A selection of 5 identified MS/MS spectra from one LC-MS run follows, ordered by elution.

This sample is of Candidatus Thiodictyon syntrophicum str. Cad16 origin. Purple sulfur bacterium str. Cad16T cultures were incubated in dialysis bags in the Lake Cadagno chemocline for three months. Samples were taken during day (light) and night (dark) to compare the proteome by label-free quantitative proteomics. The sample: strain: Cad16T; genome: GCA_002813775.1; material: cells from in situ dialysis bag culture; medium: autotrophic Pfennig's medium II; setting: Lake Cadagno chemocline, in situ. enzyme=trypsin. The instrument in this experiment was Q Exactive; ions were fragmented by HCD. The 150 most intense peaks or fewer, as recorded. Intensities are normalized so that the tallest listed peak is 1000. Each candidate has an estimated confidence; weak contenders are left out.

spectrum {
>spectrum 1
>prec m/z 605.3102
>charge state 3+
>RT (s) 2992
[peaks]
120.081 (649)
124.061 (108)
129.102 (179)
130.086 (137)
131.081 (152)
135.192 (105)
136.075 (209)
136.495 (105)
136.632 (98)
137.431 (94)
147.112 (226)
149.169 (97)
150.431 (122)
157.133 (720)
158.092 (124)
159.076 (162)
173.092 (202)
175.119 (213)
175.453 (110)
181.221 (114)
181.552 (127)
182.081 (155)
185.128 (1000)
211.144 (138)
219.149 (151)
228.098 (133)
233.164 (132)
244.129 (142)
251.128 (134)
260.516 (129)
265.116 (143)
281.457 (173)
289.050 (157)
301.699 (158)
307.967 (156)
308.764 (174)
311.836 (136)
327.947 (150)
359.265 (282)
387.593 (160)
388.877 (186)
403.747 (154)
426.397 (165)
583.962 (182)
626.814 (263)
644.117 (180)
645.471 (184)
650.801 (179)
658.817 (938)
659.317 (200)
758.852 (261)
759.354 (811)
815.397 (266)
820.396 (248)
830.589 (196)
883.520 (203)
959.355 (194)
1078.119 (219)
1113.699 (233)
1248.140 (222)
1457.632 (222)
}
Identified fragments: b2 at 185.128; y11 2+ at 658.817; a2 at 157.133; y14 2+ at 815.397; y11-CH4SO 2+ at 626.814; y13 2+ at 758.852; b15 2+ at 820.396; y1 at 175.119; y11 2+ M+1 at 659.317; y1-NH3 at 158.092
Ranking:
#1 ALLAEPLEAM[Oxidation]TPDDRR (confidence 0.90)

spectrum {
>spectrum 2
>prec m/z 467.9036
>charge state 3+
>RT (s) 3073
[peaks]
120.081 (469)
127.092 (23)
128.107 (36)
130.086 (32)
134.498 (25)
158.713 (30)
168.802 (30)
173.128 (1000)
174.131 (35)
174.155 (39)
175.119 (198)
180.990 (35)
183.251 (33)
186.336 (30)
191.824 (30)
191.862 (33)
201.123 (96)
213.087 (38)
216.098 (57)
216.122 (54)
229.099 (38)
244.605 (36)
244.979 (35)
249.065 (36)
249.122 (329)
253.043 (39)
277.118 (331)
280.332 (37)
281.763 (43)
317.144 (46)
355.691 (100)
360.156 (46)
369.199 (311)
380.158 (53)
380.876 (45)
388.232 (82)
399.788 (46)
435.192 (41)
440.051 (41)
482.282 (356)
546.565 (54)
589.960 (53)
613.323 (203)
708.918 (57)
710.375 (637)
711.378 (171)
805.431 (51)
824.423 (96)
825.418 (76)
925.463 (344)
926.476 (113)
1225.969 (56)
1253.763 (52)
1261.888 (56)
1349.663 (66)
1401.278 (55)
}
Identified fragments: a2 at 173.128; y6 at 710.375; immonium F at 120.081; y4 at 482.282; y8 at 925.463; internal FE at 277.118; internal FE-CO at 249.122; y3 at 369.199; y5 at 613.323; y1 at 175.119; y6 M+1 at 711.378; y6 2+ at 355.691; y7 at 824.423; b2 at 201.123; internal TN at 216.098; internal PM at 229.099; a2 M+1 at 174.131
Ranking:
#1 SLFETNPMLGHR (confidence 0.99)

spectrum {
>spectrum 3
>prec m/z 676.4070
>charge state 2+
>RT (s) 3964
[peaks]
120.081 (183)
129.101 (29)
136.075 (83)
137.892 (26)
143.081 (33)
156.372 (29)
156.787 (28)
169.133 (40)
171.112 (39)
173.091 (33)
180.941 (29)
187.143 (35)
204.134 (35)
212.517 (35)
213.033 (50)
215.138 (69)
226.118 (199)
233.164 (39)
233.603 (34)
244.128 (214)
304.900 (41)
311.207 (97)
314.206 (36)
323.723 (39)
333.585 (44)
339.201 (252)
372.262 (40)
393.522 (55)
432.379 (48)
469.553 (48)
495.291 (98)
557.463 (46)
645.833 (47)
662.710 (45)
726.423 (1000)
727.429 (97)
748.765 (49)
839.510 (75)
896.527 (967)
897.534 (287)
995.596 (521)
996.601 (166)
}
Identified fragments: y7 at 726.423; y9 at 896.527; y10 at 995.596; y9 M+1 at 897.534; b4-H2O at 339.201; b3 at 244.128; b3-H2O at 226.118; y10 M+1 at 996.601; b6-H2O at 495.291; y7 M+1 at 727.429; y8 at 839.510; internal TI at 215.138; internal GL at 171.112; internal TIV at 314.206; internal TI-CO at 187.143; b2 at 143.081; internal AT at 173.091
Ranking:
#1 AATIVGLPNGAVLR (confidence 0.90)

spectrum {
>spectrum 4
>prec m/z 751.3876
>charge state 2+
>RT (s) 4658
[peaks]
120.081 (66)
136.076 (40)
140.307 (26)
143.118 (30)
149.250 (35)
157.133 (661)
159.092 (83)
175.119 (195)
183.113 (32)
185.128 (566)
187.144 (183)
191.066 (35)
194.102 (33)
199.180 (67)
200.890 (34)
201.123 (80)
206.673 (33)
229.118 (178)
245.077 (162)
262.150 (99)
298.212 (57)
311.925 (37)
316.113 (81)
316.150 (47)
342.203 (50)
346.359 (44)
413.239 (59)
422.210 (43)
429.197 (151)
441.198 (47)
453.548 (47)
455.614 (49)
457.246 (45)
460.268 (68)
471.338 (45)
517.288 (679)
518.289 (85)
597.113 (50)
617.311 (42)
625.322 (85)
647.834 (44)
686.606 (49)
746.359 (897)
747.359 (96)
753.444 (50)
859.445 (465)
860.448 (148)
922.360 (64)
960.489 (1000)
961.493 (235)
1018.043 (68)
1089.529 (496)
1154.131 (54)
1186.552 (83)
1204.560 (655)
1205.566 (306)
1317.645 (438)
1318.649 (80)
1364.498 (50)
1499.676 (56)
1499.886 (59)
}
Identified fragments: y8 at 960.489; y6 at 746.359; y4 at 517.288; a2 at 157.133; y10 at 1204.560; b2 at 185.128; y9 at 1089.529; y7 at 859.445; y11 at 1317.645; y10 M+1 at 1205.566; y8 M+1 at 961.493; y1 at 175.119; internal LD at 229.118; internal DE at 245.077; y7 M+1 at 860.448; y6 M+1 at 747.359; b6-H2O at 625.322; y4 M+1 at 518.289; y10-H2O at 1186.552; immonium W at 159.092; internal LD-CO at 201.123; y11 M+1 at 1318.649; y3 at 460.268; b4 at 413.239; b3 at 298.212; internal LLD at 342.203
Ranking:
#1 ALLDETINDGWVR (confidence 0.99)

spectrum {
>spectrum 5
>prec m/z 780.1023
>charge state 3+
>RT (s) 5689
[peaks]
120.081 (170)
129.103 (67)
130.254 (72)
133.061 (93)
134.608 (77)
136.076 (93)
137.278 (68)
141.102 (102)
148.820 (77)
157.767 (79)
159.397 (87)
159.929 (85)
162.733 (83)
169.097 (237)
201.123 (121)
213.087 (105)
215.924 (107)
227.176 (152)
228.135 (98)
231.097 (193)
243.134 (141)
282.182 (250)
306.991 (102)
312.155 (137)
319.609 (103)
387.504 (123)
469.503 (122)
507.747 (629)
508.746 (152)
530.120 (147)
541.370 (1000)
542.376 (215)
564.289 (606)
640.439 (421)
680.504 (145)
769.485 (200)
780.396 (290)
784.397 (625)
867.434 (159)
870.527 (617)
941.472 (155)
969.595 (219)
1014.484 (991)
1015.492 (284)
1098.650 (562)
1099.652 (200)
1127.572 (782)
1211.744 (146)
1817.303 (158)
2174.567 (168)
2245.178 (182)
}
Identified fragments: y5 at 541.370; b9 at 1014.484; b10 at 1127.572; b9 2+ at 507.747; b7 at 784.397; y8 at 870.527; b10 2+ at 564.289; y10 at 1098.650; y6 at 640.439; b9 M+1 at 1015.492; internal PAI at 282.182; internal PA at 169.097; y9 at 969.595; y5 M+1 at 542.376; y7 at 769.485; y10 M+1 at 1099.652; internal TE at 231.097; b8-H2O at 867.434; internal LI at 227.176; y11 at 1211.744; internal EL at 243.134; internal VT at 201.123; internal TE-H2O at 213.087; internal PA-CO at 141.102; y1-H2O at 129.103
Ranking:
#1 NERGDIVTELIEVTEVPAILK (confidence 0.90)